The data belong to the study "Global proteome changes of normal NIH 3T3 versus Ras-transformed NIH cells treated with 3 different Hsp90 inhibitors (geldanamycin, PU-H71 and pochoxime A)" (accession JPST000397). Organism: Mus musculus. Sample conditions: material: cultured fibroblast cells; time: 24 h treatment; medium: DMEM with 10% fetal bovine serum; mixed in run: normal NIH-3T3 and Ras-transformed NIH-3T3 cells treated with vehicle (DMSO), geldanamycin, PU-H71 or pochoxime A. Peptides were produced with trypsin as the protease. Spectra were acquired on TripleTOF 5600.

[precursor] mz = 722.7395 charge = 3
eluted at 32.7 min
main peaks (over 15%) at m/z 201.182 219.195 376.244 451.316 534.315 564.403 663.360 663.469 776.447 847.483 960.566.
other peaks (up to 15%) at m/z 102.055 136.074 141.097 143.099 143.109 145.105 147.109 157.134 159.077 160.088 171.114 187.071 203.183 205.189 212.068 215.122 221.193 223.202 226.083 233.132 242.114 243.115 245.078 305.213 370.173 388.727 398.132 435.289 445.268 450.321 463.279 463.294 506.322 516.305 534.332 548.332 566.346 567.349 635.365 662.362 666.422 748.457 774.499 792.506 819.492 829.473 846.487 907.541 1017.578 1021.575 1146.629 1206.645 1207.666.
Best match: [iTRAQ8plex]-ASAELALGENNEVLK[iTRAQ8plex] - very high, 99%
Modified residues: an iTRAQ 8-plex tag on the N-terminus and an iTRAQ 8-plex tag on K15; Formula: C80[13C]14H160N24[15N]2O31; Mass error: -8.6 ppm; Explained intensity: 70%; Cleavages seen: 13 of 14; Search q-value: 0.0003; Residues whose order the peaks leave open: none
Annotated peaks:
- E immonium, 102.055
- internal-SA, 159.077
- internal-LG, 171.114
- internal-GE, 187.071
- whole tag, 305.213
- b1, 376.244
- a2, 435.289
- b2-H2O, 445.268
- y1, 451.316
- b2, 463.279
- a3, 506.322
- b3-H2O, 516.305
- b3, 534.315
- y2, 564.403
- a4, 635.365
- b4, 663.360
- y3, 663.469
- y4-H2O, 774.499
- b5, 776.447
- y4, 792.506
- b6-H2O, 829.473
- b6, 847.483
- b7, 960.566
- b8, 1017.578
- b9, 1146.629
- y8, 1206.645